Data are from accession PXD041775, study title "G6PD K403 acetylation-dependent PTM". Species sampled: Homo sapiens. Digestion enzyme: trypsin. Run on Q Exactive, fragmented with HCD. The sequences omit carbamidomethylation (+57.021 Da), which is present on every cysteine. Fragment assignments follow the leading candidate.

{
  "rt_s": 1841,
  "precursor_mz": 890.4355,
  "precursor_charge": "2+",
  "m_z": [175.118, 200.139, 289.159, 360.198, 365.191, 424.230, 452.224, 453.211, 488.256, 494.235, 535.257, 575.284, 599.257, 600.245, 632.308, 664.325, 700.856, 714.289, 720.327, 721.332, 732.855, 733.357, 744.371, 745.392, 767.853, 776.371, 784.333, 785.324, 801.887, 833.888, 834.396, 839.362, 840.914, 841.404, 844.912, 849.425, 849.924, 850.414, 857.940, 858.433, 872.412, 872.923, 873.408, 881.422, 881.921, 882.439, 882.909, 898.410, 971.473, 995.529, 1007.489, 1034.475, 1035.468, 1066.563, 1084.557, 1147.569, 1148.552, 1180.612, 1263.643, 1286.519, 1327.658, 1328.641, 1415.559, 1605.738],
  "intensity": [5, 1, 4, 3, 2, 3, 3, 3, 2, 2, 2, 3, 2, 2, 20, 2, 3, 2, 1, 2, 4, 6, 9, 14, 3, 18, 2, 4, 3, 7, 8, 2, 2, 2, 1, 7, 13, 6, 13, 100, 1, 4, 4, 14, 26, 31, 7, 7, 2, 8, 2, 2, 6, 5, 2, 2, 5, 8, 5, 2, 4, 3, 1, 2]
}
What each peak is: 175.12 = y1, 289.16 = y2, 360.20 = y3, 488.26 = y4, 575.28 = y5, 632.31 = y6, 745.39 = y7, 882.44 = y8, 995.53 = y9, 1066.56 = y10, 1180.61 = y11, 1327.66 = y12, 664.33 = y12(2+), 732.86 = y13(2+), 776.37 = y14(2+), 833.89 = y15(2+), 453.21 = b4, 600.25 = b5, 714.29 = b6, 785.32 = b7, 898.41 = b8, 1035.47 = b9, 1148.55 = b10, 1605.74 = b15, 1263.64 = y12-CH4SO, 700.86 = y13-CH4SO(2+), 744.37 = y14-CH4SO(2+), 767.85 = y14-NH3(2+), 801.89 = y15-CH4SO(2+), 858.43 = precursor-CH4SO(2+), 881.42 = precursor-H2O(2+), 881.92 = precursor-NH3(2+), 733.36 = y13(2+) M+1, 834.40 = y15(2+) M+1
Assignment: LN[Deamidated]SHM[Oxidation]NALHLGSQANR (very high)
Chemical formula: C72H118N26O25S | Theoretical neutral mass: 1778.8482 Da | Backbone bonds with an ion: 15 of 15 | Protein match: Glucose-6-phosphate 1-dehydrogenase (G6PD, P11413) | Location: 121-136 | Organism: Homo sapiens | Order taken from the database: none